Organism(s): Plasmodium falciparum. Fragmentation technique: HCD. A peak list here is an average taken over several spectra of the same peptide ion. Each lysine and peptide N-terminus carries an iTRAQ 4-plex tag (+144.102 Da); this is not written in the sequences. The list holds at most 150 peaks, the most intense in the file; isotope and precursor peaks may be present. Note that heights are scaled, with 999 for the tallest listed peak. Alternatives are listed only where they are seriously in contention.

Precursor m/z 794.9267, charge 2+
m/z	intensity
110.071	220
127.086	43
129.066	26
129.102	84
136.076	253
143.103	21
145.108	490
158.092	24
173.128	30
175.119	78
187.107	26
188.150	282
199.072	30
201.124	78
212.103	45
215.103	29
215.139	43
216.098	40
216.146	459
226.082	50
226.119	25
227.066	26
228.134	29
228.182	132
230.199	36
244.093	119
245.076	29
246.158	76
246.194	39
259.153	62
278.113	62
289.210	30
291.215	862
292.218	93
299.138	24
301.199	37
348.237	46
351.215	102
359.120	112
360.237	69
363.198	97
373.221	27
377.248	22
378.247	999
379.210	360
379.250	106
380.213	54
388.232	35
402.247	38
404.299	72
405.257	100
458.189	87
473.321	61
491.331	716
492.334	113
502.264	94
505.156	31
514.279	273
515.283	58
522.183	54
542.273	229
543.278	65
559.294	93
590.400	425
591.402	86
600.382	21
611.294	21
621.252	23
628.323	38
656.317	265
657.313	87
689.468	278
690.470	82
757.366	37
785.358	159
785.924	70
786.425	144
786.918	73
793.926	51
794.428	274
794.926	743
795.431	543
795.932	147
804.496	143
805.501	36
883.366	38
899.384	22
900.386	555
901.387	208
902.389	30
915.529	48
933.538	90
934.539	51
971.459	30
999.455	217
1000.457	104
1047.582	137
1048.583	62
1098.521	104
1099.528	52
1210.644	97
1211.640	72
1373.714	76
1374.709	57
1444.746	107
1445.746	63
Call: AYYNEDVVLSK
How sure: 0.99
Modifications: only the fixed ones | Chemical formula: C67[13C]6H113N15[15N]2O22 | Monoisotopic mass: 1587.8388 Da | Explained intensity: 82% | Cleavages seen: 10 of 10 | Protein's organism: Plasmodium falciparum | Residues whose order the peaks leave open: none
Matched peaks: 378.247 y(2); 291.215 y(1); 794.926 p++; 491.331 y(3); 900.386 b(6); 795.431 p++ isotope; 145.108 cleaved tag; 216.146 b(1); 590.400 y(4); 379.210 b(2); 188.150 a(1); 689.468 y(5); 514.279 a(3); 656.317 b(4); 136.076 immonium Y; 542.273 b(3); 999.455 b(7); 901.387 b(6) isotope; 785.358 b(5); 795.932 p++ 2nd isotope; 804.496 y(6); 1047.582 y(8); 244.093 internal NE; 492.334 y(3) isotope; 359.120 internal NED; 379.250 y(2) isotope; 1098.521 b(8); 1000.457 b(7) isotope; 351.215 a(2); 1210.644 y(9); 292.218 y(1) isotope; 933.538 y(7); 458.189 internal NEDV; 657.313 b(4) isotope; 591.402 y(4) isotope; 690.470 y(5) isotope; 201.124 internal LS; 1373.714 y(10); 1211.640 y(9) isotope; 785.924 p-H2O++; 360.237 y(2)-H2O; 543.278 b(3) isotope; 1048.583 y(8) isotope; 278.113 internal YN; 473.321 y(3)-H2O; 515.283 a(3) isotope; 1374.709 y(10) isotope; 380.213 b(2) isotope; 522.183 internal YNED; 1099.528 b(8) isotope; 934.539 y(7) isotope; 226.082 internal NE-H2O; 915.529 y(7)-H2O; 216.098 internal NE-CO; 883.366 b(6)-NH3; 628.323 a(4); 757.366 a(5); 805.501 y(6) isotope; 902.389 b(6) 2nd isotope; 971.459 a(7); 173.128 internal LS-CO; 245.076 internal ED; 215.103 internal DV; 227.066 internal ED-H2O; 187.107 internal DV-CO